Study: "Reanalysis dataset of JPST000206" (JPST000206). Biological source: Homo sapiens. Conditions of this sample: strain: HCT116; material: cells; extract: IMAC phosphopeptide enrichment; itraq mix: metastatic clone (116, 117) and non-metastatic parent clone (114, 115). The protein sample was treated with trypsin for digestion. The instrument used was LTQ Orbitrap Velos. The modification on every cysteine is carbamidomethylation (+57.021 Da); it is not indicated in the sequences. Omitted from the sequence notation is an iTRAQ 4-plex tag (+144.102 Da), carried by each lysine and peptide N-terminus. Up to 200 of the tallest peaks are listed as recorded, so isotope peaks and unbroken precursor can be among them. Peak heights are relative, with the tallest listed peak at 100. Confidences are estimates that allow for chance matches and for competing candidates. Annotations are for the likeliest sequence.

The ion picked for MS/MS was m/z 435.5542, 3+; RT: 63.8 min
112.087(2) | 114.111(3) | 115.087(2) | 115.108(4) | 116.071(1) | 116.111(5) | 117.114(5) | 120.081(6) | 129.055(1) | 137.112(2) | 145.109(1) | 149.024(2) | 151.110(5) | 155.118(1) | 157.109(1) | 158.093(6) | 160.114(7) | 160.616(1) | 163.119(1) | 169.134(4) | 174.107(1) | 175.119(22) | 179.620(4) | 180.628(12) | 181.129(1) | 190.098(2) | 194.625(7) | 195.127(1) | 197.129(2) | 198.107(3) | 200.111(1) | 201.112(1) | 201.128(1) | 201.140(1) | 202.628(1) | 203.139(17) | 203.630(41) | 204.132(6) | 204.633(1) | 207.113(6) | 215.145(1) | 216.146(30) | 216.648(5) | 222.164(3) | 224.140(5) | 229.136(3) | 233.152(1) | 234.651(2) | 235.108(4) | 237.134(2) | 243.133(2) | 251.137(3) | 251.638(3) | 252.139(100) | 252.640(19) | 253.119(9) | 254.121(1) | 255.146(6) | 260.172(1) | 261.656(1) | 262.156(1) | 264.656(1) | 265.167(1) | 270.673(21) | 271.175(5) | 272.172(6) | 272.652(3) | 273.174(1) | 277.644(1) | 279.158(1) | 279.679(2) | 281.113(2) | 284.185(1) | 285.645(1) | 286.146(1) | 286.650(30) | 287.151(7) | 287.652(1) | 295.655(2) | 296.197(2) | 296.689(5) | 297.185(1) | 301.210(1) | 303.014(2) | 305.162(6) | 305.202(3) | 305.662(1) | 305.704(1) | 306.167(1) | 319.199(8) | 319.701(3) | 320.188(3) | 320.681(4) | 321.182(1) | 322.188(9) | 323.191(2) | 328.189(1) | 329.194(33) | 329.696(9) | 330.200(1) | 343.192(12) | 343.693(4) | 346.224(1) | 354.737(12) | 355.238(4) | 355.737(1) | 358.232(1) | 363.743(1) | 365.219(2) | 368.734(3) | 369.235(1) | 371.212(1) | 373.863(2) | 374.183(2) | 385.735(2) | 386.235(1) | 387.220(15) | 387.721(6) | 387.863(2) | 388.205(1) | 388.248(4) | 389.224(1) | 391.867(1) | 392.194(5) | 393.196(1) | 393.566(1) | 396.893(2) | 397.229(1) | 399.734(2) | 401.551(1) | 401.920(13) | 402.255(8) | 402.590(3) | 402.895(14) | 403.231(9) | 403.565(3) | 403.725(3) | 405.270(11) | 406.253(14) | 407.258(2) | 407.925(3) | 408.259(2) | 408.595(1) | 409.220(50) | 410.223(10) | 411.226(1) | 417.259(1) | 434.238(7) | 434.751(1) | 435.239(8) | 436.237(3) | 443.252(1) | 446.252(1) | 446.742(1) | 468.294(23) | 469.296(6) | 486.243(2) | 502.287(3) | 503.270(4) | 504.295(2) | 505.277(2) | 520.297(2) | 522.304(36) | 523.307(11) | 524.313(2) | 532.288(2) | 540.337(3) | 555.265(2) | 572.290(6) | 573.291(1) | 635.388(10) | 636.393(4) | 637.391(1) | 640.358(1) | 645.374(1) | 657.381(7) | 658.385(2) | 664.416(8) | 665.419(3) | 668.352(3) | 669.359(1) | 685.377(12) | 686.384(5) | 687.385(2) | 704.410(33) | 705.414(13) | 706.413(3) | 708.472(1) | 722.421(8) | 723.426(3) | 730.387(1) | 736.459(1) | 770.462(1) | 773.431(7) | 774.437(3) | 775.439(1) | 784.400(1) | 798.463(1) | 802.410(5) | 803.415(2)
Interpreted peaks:
- 175.119: y1 +R
- 322.188: y2 +F
- 409.220: y3 +S
- 522.304: y4 +L
- 261.656: y4++
- 635.388: y5 +L
- 301.210: b1 +R
- 151.110: b1++
- 194.625: b2++ +S
- 503.270: b3 +D
- 252.139: b3++
- 157.109: y1-H2O
- 158.093: y1-NH3
- 305.162: y2-NH3
- 504.295: y4-H2O
- 505.277: y4-NH3
- 704.410: y6-H3PO4
- 371.212: b2-NH3
- 486.243: b3-NH3
- 243.133: b3-H2O++
- 572.290: b4-H3PO4
- 286.650: b4-H3PO4++
- 685.377: b5-H3PO4
- 343.192: b5-H3PO4++
- 798.463: b6-H3PO4
- 399.734: b6-H3PO4++
- 443.252: b7-H3PO4++
- 402.895: parent-H3PO4+++
- 207.113: int(SF-CO)
- 235.108: int(SF)
- 112.087: immonium R-NH3
- 120.081: immonium F
- 145.109: intact tag
- 114.111: reporter
- 115.108: reporter
- 116.111: reporter
- 117.114: reporter
- 195.127: b2++ isotope
- 252.640: b3++ isotope
- 287.151: b4-H3PO4++ isotope
- 287.652: b4-H3PO4++ 2nd isotope
- 323.191: y2 isotope
- 343.693: b5-H3PO4++ isotope
- 403.231: parent-H3PO4+++ isotope
- 403.565: parent-H3PO4+++ 2nd isotope
- 410.223: y3 isotope
- 411.226: y3 2nd isotope
- 523.307: y4 isotope
- 524.313: y4 2nd isotope
- 573.291: b4-H3PO4 isotope
- 636.393: y5 isotope
- 637.391: y5 2nd isotope
- 686.384: b5-H3PO4 isotope
- 687.385: b5-H3PO4 2nd isotope
- 705.414: y6-H3PO4 isotope
- 706.413: y6-H3PO4 2nd isotope
Sequence: RSDS[Phospho]LLSFR (prob. 99%)
Modifications: phosphorylation on S4
Monoisotopic mass: 1303.6408 Da
Matched intensity: 47%
Bond coverage: 8 of 8
Source protein: Cdc42 effector protein 1 (CDC42EP1, Q00587)
Observed mass: 1303.641 Da
Order not shown by the fragments: none